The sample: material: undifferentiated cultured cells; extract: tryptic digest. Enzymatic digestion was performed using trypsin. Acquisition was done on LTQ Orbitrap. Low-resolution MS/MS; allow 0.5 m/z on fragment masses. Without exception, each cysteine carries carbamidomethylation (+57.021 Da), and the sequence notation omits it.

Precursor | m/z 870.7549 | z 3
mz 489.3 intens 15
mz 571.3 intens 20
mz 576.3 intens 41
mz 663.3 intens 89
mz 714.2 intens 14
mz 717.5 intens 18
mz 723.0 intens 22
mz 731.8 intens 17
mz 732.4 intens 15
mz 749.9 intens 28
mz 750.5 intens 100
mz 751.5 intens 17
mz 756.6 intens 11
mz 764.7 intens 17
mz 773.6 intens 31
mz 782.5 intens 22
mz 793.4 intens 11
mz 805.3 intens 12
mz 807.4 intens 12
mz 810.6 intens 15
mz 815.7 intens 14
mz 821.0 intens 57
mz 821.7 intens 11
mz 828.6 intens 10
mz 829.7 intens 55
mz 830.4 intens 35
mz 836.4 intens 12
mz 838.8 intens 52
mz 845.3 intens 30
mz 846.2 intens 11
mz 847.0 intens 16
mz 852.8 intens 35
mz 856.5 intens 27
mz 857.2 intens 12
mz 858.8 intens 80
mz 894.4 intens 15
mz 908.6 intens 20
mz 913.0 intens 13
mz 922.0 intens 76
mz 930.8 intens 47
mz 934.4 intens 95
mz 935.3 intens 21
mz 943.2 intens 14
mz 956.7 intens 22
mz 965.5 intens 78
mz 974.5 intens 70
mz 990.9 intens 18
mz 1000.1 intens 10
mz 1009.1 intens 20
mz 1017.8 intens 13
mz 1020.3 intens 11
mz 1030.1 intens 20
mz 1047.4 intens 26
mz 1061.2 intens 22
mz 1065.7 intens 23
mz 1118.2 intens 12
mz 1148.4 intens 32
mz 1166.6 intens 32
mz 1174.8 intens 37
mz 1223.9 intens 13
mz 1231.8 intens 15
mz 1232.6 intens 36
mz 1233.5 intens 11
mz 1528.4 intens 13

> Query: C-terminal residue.
K, lysine.

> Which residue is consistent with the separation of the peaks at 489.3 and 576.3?
The spacing comes out at 87.0. That corresponds to serine (S), residue mass 87.0.

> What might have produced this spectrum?
#1 QSCYFHPLTNDVTIALSSSNLDK | 99%

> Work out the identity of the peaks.
y7 = 750.5, y9 = 934.4, y6 = 663.3, b17-H2O^2 = 965.5, b16-H2O^2 = 922.0, b17^2 = 974.5, b14^2 = 838.8, b16^2 = 930.8, y5 = 576.3, b21^2 = 1174.8, b22^2 = 1232.6, y11 = 1148.4, y10 = 1047.4, b13^2 = 782.5, y9 iso1 = 935.3, b18-H2O^2 = 1009.1, b12^2 = 731.8, y7 iso1 = 751.5, y4 = 489.3, y17^2 = 894.4, b18^2 = 1017.8, y20^2 or b20^2 = 1118.2, b6-H2O = 805.3

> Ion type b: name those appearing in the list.
b12, b13, b14, b16, b17, b18, b21 and b22.

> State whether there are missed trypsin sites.
Zero missed sites.

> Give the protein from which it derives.
YbaK/aminoacyl-tRNA synthetase-associated domain-containing protein (OsJ_08514, B9F3F2), residues 128 to 150; number of other genes with the same peptide: 1.